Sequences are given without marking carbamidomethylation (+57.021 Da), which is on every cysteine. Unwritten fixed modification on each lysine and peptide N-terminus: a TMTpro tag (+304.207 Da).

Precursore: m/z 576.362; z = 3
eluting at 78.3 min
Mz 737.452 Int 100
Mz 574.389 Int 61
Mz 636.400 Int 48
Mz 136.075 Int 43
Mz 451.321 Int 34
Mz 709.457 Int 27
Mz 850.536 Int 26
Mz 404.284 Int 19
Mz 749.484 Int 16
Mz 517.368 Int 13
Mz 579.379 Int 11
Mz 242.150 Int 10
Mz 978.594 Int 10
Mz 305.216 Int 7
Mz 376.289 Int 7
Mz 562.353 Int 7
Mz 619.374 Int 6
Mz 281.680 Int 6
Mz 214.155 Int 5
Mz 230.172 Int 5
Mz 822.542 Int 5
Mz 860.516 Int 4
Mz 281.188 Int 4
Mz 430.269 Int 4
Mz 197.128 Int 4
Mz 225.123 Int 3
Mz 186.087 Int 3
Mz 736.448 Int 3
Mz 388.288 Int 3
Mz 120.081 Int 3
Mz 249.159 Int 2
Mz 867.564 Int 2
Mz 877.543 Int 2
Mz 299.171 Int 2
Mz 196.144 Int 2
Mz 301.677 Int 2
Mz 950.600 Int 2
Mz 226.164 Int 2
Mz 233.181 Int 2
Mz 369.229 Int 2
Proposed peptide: VLGYIQLGQK 0.99
Theoretical neutral mass: 1726.0638 Da | Matched intensity: 92% | Bonds covered: 9 of 9 | From protein: Aldehyde dehydrogenase X, mitochondrial (ALDH1B1, P30837) | Species: Homo sapiens
Assignments:
Mz 737.452 Int 100 <b4>
Mz 574.389 Int 61 <b3>
Mz 636.400 Int 48 <y3>
Mz 136.075 Int 43 <Imm-Y>
Mz 451.321 Int 34 <y1>
Mz 709.457 Int 27 <a4>
Mz 850.536 Int 26 <b5>
Mz 404.284 Int 19 <b1>
Mz 749.484 Int 16 <y4>
Mz 517.368 Int 13 <b2>
Mz 579.379 Int 11 <y2>
Mz 242.150 Int 10 <internal IQ>
Mz 978.594 Int 10 <b6>
Mz 305.216 Int 7 <intact tag>
Mz 376.289 Int 7 <a1>
Mz 562.353 Int 7 <y2-NH3>
Mz 619.374 Int 6 <y3-NH3>
Mz 281.680 Int 6 <y2-NH3^2>
Mz 214.155 Int 5 <internal IQ-CO>
Mz 230.172 Int 5 <?>
Mz 822.542 Int 5 <a5>
Mz 860.516 Int 4 <y5-NH3>
Mz 281.188 Int 4 <?>
Mz 430.269 Int 4 <?>
Mz 197.128 Int 4 <?>
Mz 225.123 Int 3 <?>
Mz 186.087 Int 3 <internal GQ>
Mz 736.448 Int 3 <?>
Mz 388.288 Int 3 <?>
Mz 120.081 Int 3 <?>
Mz 249.159 Int 2 <?>
Mz 867.564 Int 2 <?>
Mz 877.543 Int 2 <y5>
Mz 299.171 Int 2 <internal QLG>
Mz 196.144 Int 2 <?>
Mz 301.677 Int 2 <?>
Mz 950.600 Int 2 <a6>
Mz 226.164 Int 2 <y1^2>
Mz 233.181 Int 2 <?>
Mz 369.229 Int 2 <?>

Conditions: Sample species: Homo sapiens. Sample details: material: cells. Digestion protease: trypsin. Dissociation method: HCD.